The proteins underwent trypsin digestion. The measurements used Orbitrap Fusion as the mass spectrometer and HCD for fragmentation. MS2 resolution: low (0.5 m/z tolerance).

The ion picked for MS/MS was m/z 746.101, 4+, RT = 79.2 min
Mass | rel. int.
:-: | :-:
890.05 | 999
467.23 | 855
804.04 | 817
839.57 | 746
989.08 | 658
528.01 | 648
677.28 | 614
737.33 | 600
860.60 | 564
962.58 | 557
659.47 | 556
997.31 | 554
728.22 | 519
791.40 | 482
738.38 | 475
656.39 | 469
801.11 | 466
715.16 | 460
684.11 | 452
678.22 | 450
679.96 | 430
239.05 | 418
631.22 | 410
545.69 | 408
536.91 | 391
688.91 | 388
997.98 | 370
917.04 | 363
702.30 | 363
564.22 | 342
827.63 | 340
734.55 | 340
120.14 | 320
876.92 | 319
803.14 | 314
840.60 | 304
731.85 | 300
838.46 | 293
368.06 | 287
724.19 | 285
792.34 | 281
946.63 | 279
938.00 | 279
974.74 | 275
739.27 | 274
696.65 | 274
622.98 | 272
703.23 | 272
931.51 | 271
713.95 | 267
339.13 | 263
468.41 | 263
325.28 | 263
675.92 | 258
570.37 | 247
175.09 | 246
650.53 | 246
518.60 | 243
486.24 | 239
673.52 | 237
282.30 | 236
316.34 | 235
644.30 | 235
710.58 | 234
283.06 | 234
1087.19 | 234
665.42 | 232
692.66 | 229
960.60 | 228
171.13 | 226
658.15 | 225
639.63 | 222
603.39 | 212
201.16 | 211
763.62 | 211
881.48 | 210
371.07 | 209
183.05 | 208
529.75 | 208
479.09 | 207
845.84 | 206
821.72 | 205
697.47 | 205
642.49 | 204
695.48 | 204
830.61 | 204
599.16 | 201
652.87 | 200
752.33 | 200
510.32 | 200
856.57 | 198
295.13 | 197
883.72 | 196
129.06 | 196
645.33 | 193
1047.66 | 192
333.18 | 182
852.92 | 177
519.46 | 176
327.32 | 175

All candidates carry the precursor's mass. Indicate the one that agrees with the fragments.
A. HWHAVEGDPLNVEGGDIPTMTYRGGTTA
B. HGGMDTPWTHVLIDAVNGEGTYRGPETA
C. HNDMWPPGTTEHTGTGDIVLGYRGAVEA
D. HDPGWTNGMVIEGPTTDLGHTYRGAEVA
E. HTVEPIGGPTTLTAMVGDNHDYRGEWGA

HTVEPIGGPTTLTAMVGDNHDYRGEWGA, listed as E. Matches among the b and y ions: 9 for A, 6 for B, 11 for C, 9 for D and 31 for E.

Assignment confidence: 99%
Ion assignments: y3 at 333.18, y7 at 838.46, y14^2+ at 804.04, y15^2+ at 839.57, y16^2+ at 890.05, y18^2+ at 997.31, y19^2+ at 1047.66, b2 at 239.05, b2^2+ at 120.14, b4 at 467.23, b5 at 564.22, b6 at 677.28, b6^2+ at 339.13, b8 at 791.40, b13^2+ at 652.87, y2-H2O at 129.06, b11^2+ or y9^2+ at 545.69, b19^2+ or y17^2+ at 946.63, b4 M+1 at 468.41, b8 M+1 at 792.34